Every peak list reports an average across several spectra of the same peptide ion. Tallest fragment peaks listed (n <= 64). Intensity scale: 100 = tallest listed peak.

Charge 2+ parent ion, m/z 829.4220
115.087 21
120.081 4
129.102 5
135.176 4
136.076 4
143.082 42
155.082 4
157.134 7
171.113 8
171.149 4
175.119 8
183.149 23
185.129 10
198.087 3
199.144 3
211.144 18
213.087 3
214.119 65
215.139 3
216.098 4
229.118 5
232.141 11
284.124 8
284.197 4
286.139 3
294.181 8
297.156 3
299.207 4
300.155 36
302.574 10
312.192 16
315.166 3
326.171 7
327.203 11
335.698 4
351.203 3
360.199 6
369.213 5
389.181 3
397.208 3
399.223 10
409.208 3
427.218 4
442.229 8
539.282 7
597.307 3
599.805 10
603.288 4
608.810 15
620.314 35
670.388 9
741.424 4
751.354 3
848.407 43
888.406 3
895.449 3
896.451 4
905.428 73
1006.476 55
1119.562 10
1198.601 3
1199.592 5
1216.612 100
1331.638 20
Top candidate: [+43.0058]-VALDPLTGPMPYQGR (0.99)
Source protein: Succinate--CoA ligase [ADP-forming] subunit beta (sucC, P0A836) | Protein positions: 147-161
Interpreted peaks: a1 115.087 | imm Y 136.076 | b1 143.082 | internal-GP 155.082 | internal-AL-CO 157.134 | y1 175.119 | internal-PL-CO 183.149 | internal-AL 185.129 | internal-PL 211.144 | internal-DP 213.087 | b2 214.119 | internal-LT 215.139 | internal-LD 229.118 | y2 232.141 | internal-PLT-H2O 294.181 | a3 299.207 | internal-ALD 300.155 | internal-PLT 312.192 | internal-LDP 326.171 | b3 327.203 | y3 360.199 | internal-PLTG 369.213 | internal-PYQ 389.181 | internal-ALDP 397.208 | internal-DPLT 427.218 | b4 442.229 | b5 539.282 | internal-PLTGPM 597.307 | y11-H2O++ 599.805 | y5-NH3 603.288 | y11++ 608.810 | y5 620.314 | y6 751.354 | y7 848.407 | y8-NH3 888.406 | y8 905.428 | y9 1006.476 | y10 1119.562 | y11-H2O 1198.601 | y11-NH3 1199.592 | y11 1216.612 | y12 1331.638

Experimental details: The sample was taken from Escherichia coli. Fragment ions were generated by HCD.